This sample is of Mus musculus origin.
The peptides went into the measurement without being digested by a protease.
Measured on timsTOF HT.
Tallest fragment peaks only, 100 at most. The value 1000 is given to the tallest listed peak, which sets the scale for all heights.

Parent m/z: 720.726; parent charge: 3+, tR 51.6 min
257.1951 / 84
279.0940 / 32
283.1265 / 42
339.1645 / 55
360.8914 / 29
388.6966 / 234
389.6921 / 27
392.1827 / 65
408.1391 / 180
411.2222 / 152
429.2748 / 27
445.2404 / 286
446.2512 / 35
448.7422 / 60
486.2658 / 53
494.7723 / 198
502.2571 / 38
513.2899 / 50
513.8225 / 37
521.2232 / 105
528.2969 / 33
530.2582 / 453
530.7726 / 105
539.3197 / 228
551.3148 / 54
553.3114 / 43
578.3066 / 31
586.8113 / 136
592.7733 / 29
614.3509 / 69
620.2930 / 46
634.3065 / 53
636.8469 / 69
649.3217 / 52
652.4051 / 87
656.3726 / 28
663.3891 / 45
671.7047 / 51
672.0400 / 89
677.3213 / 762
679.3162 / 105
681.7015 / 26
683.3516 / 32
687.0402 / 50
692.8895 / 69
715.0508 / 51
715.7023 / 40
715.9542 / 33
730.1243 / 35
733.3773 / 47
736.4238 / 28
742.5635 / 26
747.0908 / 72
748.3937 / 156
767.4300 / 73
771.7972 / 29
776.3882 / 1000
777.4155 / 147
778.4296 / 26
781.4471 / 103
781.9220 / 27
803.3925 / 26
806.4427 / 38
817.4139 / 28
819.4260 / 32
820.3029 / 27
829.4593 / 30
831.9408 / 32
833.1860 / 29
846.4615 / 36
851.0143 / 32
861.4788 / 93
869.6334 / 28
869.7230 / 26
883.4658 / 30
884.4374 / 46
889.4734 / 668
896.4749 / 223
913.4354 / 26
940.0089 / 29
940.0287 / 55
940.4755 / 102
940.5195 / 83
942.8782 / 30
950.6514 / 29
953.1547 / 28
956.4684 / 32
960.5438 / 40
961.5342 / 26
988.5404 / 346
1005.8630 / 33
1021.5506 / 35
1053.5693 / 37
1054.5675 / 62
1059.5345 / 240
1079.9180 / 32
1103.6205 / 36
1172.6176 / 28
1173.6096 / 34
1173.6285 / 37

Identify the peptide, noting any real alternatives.
* RGMGGAFVLVLYDEIKKYT [0.99]

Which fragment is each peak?
| m/z | ion |
|---|---|
| 776.3882 | b8 |
| 677.3213 | b7 |
| 889.4734 | b9 |
| 530.2582 | b6 |
| 988.5404 | b10 |
| 445.2404 | b9 2+ |
| 1059.5345 | y8 |
| 388.6966 | b8 2+ |
| 539.3197 | y4 |
| 896.4749 | y7 |
| 494.7723 | b10 2+ |
| 408.1391 | YDE internal |
| 748.3937 | a8 |
| 411.2222 | y3 |
| 586.8113 | y9 2+ |
| 521.2232 | LYDE internal |
| 781.4471 | y6 |
| 861.4788 | a9 |
| 652.4051 | y5 |
| 257.1951 | KK internal |
| 692.8895 | y11 2+ |
| 392.1827 | LYD internal |
| 448.7422 | y7 2+ |
| 339.1645 | b7 2+ |
| 551.3148 | b11 2+ |
| 486.2658 | b10-NH3 2+ |
| 649.3217 | a7 |
| 715.0508 | precursor-NH3 3+ |
| 283.1265 | y2 |
| 960.5438 | a10 |
| 502.2571 | a6 |
| 1173.6285 | y9 isotope |
| 578.3066 | y9-NH3 2+ |
| 1172.6176 | y9 |

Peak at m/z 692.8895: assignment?
The peak at m/z 692.8895 comes from y11 2+, that is, the last 11 residues (LVLYDEIKKYT), charge 2+.